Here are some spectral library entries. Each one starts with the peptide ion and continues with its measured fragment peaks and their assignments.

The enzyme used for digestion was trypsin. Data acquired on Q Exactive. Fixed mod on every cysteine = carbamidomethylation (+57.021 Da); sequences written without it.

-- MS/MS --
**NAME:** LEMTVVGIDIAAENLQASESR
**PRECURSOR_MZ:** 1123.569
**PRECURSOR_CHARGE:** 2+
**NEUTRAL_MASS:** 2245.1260
106.5673   114
138.8610   113
175.1181   214 = y(1)
215.0842   132
215.1384   429 = a(2)
222.9858   119
243.1326   859 = b(2)
262.1496   459 = y(2)
313.2814   112
314.1519   176
326.1127   127
342.2040   133
344.1291   128
344.8969   153
442.3559   332
443.1920   180
457.2105   530 = b(4)-H2O
461.2056   167 = internal EMTV
475.2200   187 = b(4)
478.2227   234 = y(4)
1008.8821   170
1104.5259   260 = y(10)
1175.5497   869 = y(11)
1265.4934   193
1288.6323   593 = y(12)
1289.6724   220
1403.6687   356 = y(13)
1404.6497   292
1516.7107   184
1573.7537   999
1672.8206   290
1698.2976   246
1770.8713   184
2053.7188   181
2160.0127   289
Reliability: 99%

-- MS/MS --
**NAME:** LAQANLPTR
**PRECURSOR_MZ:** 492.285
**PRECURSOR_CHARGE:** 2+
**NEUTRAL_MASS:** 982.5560
101.0689   262 = Imm-Q
110.0711   19
112.0867   20 = Imm-R-NH3
115.0862   21
116.0702   25
125.0708   167
129.1015   18
136.0750   71
141.1022   76
153.0656   54
154.0968   39
155.0808   46
157.1332   252 = a(2)
158.0918   60 = y(1)-NH3
167.0813   29
169.0970   54
172.1071   45 = internal AQ-CO
175.1181   320 = y(1)
183.0754   66
184.1075   173
185.1279   129 = b(2)
186.0872   51 = internal AN
195.0758   38
200.1025   116 = internal AQ
202.1545   22
204.1123   18
212.1021   18
250.1178   71
259.1389   25 = y(2)-NH3
271.1763   42
276.1640   43 = y(2)
288.2009   24
297.1186   122
313.1844   67 = b(3)
314.1440   18 = internal QAN
356.1917   226 = y(3)-NH3
367.6931   16
373.2173   458 = y(3)
377.2135   18
381.2216   16
382.2088   28
385.1734   34
387.2691   80
391.7187   39
410.2050   20
427.2281   17 = y(8)-NH3 2+
434.7465   18
435.2497   23
442.7310   36
484.2412   17
486.3023   127 = y(4)
516.3119   49
583.3096   26
600.3480   302 = y(5)
603.3458   213
671.3817   651 = y(6)
674.3807   389
754.4127   25
771.4351   999
781.4266   127 = y(7)-H2O
782.4106   155 = y(7)-NH3
799.4381   381 = y(7)
853.4604   24
870.4758   255 = y(8)
Reliability: 99%

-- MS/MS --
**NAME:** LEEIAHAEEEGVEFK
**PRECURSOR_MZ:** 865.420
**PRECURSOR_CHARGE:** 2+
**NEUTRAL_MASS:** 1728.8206
120.0808   203 = Imm-F
129.1028   379 = y(1)-H2O
130.0869   132 = y(1)-NH3
147.1131   176 = y(1)
209.1040   121 = internal AH
214.1190   56
215.1393   223 = a(2)
226.1197   34
243.1347   411 = b(2)
259.0931   55 = internal EE
262.1519   139
294.1810   316 = y(2)
313.1887   138
343.7200   41
368.1926   38
372.1770   478 = b(3)
393.4894   35
393.5136   114
393.5471   123
405.2148   175 = y(3)-H2O
409.1838   34 = internal AHAE
423.2260   82 = y(3)
443.2158   60 = internal EEIA
464.2096   50
485.2630   45 = b(4)
497.2375   37
502.7389   49 = b(9)-H2O 2+
551.7640   42
579.3173   118 = y(5)
609.3392   44
665.3610   98 = a(6)
666.2710   50
690.3490   37 = y(6)-H2O
693.3557   229 = b(6)
708.3569   157 = y(6)
752.3251   65
764.3932   205 = b(7)
823.3630   127
837.3986   134 = y(7)
840.3792   65
846.4196   41
857.4214   41
881.3666   130
907.4249   41
952.4072   50
966.4439   299 = y(8)
1004.4662   190 = b(9)-H2O
1022.4771   129 = b(9)
1037.4792   685 = y(9)
1065.4880   77
1101.5165   661
1151.5273   126 = b(10)
1156.5237   50 = y(10)-H2O
1174.5374   999 = y(10)
1208.5510   405 = b(11)
1245.5720   652 = y(11)
1307.6116   186 = b(12)
1358.6575   49 = y(12)
1369.2632   52
1436.6539   359 = b(13)
1488.6677   56
1574.0367   218
1574.3055   82
1729.8219   839 = parent
Reliability: 99%